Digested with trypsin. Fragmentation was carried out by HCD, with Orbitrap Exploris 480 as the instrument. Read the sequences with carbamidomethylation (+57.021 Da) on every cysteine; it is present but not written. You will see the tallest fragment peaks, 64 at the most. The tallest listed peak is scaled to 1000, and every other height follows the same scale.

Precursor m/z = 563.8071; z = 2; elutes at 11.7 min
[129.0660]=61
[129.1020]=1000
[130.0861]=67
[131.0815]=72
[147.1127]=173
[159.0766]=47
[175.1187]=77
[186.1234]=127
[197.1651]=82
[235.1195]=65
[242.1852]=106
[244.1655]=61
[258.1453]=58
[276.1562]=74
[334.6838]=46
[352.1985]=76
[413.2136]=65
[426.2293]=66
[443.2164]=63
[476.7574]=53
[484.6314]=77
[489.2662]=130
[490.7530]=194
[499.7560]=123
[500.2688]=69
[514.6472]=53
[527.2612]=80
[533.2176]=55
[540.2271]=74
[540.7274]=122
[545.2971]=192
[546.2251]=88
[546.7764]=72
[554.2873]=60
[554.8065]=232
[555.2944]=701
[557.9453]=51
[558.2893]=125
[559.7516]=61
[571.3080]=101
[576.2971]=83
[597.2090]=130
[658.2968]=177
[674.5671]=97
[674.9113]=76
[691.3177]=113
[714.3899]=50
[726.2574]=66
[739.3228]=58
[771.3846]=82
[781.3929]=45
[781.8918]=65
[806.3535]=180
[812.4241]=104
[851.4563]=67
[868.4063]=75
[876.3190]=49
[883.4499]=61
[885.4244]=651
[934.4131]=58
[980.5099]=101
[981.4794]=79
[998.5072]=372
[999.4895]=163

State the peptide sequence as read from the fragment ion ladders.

With m/z 563.8071 and charge 2+, the precursor has a neutral mass of 1125.600 Da.

y series, C-terminal end first, starting from the mass of water plus a proton (19.018):
y1 147.1127: +128.0949 = K
y2 276.1562: +129.0435 = E
y3 413.2136: +137.0574 = H
y4 527.2612: +114.0476 = N
y5 658.2968: +131.0356 = M
y6 771.3846: +113.0878 = L/I
y7 885.4244: +114.0398 = N
y8 998.5072: +113.0828 = L/I
The last y ion falls 128.10 short of MH+, which corresponds to K

b ladder (N-terminus first), start = proton (1.007):
b2 242.1852: +241.1779 = a gap that may be K + L/I (this step gives no order)
b ion 714.3899: +472.2047 = a stretch of undetermined residues
b ion 851.4563: +137.0664 = H
b ion 980.5099: +129.0536 = E
Interval from the last b ion to the full peptide (MH+ less H2O): 128.09 = K

Answer: the peptide is KINIMNHEK, with calculated mass 1125.596 Da. The ladders do not distinguish L from I.

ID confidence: confident
Fragment annotation: y1-H2O = 129.1020; p-NH3(2+) = 555.2944; y7 = 885.4244; y8 = 998.5072; p-H2O(2+) = 554.8065; b8(2+) = 490.7530; y5 = 658.2968; y1 = 147.1127; y8(2+) = 499.7560; b2 = 242.1852; b8 = 980.5099; y6 = 771.3846; y4 = 527.2612; y8-NH3 = 981.4794; y7-NH3 = 868.4063; y2 = 276.1562; y1-NH3 = 130.0861; b7 = 851.4563; b7(2+) = 426.2293; y3 = 413.2136; y7(2+) = 443.2164; y2-H2O = 258.1453; b6 = 714.3899